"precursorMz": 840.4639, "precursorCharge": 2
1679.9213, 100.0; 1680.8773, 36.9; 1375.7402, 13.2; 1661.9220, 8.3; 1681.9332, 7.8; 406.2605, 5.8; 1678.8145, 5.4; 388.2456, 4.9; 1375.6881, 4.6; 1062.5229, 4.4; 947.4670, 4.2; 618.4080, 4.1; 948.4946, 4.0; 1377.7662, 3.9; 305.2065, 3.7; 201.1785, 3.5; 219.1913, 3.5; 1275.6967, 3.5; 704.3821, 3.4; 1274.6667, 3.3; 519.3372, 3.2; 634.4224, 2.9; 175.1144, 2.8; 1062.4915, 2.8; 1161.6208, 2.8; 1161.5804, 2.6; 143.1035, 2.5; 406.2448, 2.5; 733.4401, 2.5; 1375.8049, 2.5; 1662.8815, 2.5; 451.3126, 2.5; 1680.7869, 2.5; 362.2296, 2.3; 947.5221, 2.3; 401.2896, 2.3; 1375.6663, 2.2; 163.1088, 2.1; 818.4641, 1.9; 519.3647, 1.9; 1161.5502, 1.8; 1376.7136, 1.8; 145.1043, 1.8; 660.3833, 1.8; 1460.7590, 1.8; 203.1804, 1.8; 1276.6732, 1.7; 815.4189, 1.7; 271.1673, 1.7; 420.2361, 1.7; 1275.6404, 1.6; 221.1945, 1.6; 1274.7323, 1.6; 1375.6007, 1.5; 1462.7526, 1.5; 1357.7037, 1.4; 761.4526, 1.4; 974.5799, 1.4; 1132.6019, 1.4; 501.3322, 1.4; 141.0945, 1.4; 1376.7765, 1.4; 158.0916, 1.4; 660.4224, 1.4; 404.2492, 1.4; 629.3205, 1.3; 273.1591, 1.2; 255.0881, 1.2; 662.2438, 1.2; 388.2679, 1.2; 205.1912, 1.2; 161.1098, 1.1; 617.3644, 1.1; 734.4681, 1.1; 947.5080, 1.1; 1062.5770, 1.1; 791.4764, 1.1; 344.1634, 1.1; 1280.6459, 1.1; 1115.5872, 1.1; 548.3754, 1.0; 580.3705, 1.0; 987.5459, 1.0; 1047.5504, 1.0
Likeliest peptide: (itraq8)-TIVN(deam)NESSEIIR
Estimated confidence: very likely
Runners-up: none close
Modified residues: an iTRAQ 8-plex tag on the N-terminus and deamidation on N4
Monoisotopic mass: 1678.9044 Da
Matched intensity: 43%
Backbone bonds with an ion: 7 of 11
Protein match: GST C-terminal domain-containing protein (Ahy_B04g070758, A0A444ZJ26)
Protein's organism: Arachis hypogaea
Neutral mass: 1678.913 Da
Residues the ladder does not order: N5-E6, S8-E9, I10-R12
Ion assignments: precursor = 1679.9213; b1 = 406.2605; b10-17 = 1375.6881; y8 = 947.4670; b3 = 618.4080; y6 = 704.3821; y11 = 1274.6667; b2 = 519.3372; y9 = 1062.4915; y10 = 1161.5804; b4 = 733.4401; y3 = 401.2896; y7-18 = 815.4189; b2-18 = 501.3322; y1-17 = 158.0916; y11-17^2 = 629.3205; y5 = 617.3644

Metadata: Source species: Arachis hypogaea. Conditions of this sample: run type: fraction series; material: shell; extract: high-pH reversed-phase peptide fraction; itraq channels: mixed treatment conditions. Proteins were cut into peptides with trypsin. The measurements were made on TripleTOF 5600.